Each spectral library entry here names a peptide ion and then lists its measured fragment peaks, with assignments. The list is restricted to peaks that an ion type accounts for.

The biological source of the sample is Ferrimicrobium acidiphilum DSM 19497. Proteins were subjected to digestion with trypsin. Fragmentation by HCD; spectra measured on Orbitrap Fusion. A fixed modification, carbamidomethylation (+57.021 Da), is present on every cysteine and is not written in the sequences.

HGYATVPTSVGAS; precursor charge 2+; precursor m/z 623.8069
129.066:6 (int GA)
177.087:8 (y2)
216.099:14 (y3-18)
234.107:5 (y3)
448.718:36 (b9-18^2+)
498.253:22 (b10-18^2+)
512.232:6 (b5-18)
513.268:8 (int PTSVGA)
526.764:9 (b11-18^2+)
535.770:21 (b11^2+)
601.309:13 (a6)
611.297:39 (b6-18)
614.808:7 (parent-18^2+)
618.311:20 (y7)
629.307:100 (b6)
809.404:6 (b8-18)
827.401:12 (b8)
896.431:23 (b9-18)
914.438:25 (b9)
995.499:15 (b10-18)
1013.516:18 (b10)
1052.522:7 (y11)
1070.535:23 (b11)
Match confidence: 0.99

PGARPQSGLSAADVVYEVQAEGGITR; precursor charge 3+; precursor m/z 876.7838
276.168:5 (y2)
392.180:6 (int VYE)
503.293:22 (y5)
511.776:7 (b11^2+)
604.807:100 (b13^2+)
632.336:23 (y6)
645.820:8 (b14-17^2+)
654.341:84 (b14^2+)
703.375:42 (y7)
785.409:15 (b16^2+)
814.411:10 (y8-17)
831.434:54 (y8)
849.928:40 (b17^2+)
864.463:8 (b9)
899.461:15 (b18^2+)
930.502:46 (y9)
963.495:13 (b19^2+)
1059.548:41 (y10)
1093.582:7 (b12)
1208.606:20 (b13)
1222.608:83 (y11)
1321.677:39 (y12)
1406.746:22 (b15)
1569.791:8 (b16)
Match confidence: 0.99